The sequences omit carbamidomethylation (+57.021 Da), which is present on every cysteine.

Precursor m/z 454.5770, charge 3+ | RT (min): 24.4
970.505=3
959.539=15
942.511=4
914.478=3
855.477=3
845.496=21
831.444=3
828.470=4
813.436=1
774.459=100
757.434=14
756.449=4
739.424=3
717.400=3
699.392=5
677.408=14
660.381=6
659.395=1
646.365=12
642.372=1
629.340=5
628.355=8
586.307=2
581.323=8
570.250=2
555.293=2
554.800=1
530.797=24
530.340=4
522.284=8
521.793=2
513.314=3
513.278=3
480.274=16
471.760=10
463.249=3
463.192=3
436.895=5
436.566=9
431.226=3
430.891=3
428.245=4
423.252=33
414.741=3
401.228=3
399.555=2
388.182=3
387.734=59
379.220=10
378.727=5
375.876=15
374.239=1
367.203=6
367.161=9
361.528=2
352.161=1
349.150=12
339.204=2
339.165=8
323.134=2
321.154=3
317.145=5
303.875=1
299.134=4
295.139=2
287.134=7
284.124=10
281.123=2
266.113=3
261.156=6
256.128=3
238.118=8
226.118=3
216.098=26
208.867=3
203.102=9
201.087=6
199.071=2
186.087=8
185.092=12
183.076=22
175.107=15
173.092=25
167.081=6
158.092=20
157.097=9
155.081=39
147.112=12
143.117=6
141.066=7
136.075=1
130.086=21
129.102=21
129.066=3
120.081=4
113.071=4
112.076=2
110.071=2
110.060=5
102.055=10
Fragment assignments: y6 774.459, y6(2+) 387.734, y7(2+) 423.252, int TN 216.098, a2 173.092, y9(2+) 530.797, b2-H2O 183.076, y1-NH3 130.086, y1-H2O 129.102, y7 845.496, int NA-CO 158.092, y8(2+) 480.274, int TT-CO 175.107, y8 959.539, y5 677.408, y6-NH3 757.434, int TT-H2O 185.092, y1 147.112, a1 102.055, y8-NH3(2+) 471.760, y6-NH3(2+) 379.220, b3-H2O 284.124, int TT 203.102, int NA 186.087, y9-NH3(2+) 522.284, y10(2+) 581.323, int PFRLN 628.355, int TNA 287.134, y5-NH3 660.381, y2 261.156, b2 201.087, int TTN 317.145, y4 530.340, y8-NH3 942.511, imm F 120.081, int TTN-H2O 299.134, y7-NH3 828.470, y4-NH3 513.314, int ATTN 388.182, int PFR 401.228, y7-NH3(2+) 414.741, y9-H2O(2+) 521.793, b6-H2O 570.250, y5(2+) 339.204, y3 374.239
Interpretation: EATTNAPFRLNK - 99%
PTMs: none
Elemental formula: C59H96N18O19
Monoisotopic mass: 1360.7099 Da
Mass error: -0.5 ppm
Explained intensity: 70%
Bond coverage: 10 of 11
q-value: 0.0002
Protein match: Leukocyte elastase inhibitor (SERPINB1, P30740)
Location: 178-189

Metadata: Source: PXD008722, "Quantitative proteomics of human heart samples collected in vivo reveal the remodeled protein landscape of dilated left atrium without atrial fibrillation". The sample material stems from Homo sapiens. The sample: material: right atrium biopsy; clinical group: mitral valve regurgitation; fraction: 1. Peptides were generated by digestion with trypsin. MS/MS on Q Exactive, fragmentation by HCD.